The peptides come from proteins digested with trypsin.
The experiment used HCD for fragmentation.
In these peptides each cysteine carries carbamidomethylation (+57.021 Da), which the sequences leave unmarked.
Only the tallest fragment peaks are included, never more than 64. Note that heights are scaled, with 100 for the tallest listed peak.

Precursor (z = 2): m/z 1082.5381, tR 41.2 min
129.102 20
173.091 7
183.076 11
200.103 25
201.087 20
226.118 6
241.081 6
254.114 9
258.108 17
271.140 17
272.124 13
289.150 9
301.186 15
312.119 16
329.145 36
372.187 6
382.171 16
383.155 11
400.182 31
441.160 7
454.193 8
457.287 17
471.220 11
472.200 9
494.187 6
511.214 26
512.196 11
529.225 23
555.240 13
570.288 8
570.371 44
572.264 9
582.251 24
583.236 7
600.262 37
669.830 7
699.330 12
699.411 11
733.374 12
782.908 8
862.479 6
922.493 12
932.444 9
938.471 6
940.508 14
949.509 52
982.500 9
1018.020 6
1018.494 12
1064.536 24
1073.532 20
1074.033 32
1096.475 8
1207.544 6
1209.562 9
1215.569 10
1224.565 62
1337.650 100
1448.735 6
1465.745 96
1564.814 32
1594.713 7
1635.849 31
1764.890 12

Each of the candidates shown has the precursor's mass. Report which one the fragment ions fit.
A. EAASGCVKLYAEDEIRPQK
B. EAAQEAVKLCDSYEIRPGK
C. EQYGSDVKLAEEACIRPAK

B

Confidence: almost certain, 99%
Labelled peaks: 301.186 y3 | 457.287 y4 | 570.371 y5 | 699.411 y6 | 862.479 y7 | 949.509 y8 | 1064.536 y9 | 1224.565 y10 | 1337.650 y11 | 1465.745 y12 | 733.374 y12++ | 1564.814 y13 | 782.908 y13++ | 1635.849 y14 | 1764.890 y15 | 982.500 y17++ | 1018.020 y18++ | 201.087 b2 | 272.124 b3 | 400.182 b4 | 529.225 b5 | 600.262 b6 | 699.330 b7 | 940.508 b9 | 1215.569 b11 | 1594.713 b14 | 932.444 b16++ | 129.102 y1-H2O | 1207.544 y10-NH3 | 938.471 y16-NH3++ | 183.076 b2-H2O | 254.114 b3-H2O | 382.171 b4-H2O | 383.155 b4-NH3 | 511.214 b5-H2O | 512.196 b5-NH3 | 582.251 b6-H2O | 583.236 b6-NH3 | 922.493 b9-H2O | 173.091 a2 | 372.187 a4 | 572.264 a6 | 1073.532 prec-H2O++ | 1074.033 prec-NH3++ | 200.103 internal AQ | 258.108 internal QE | 271.140 internal AAQ | 329.145 internal AQE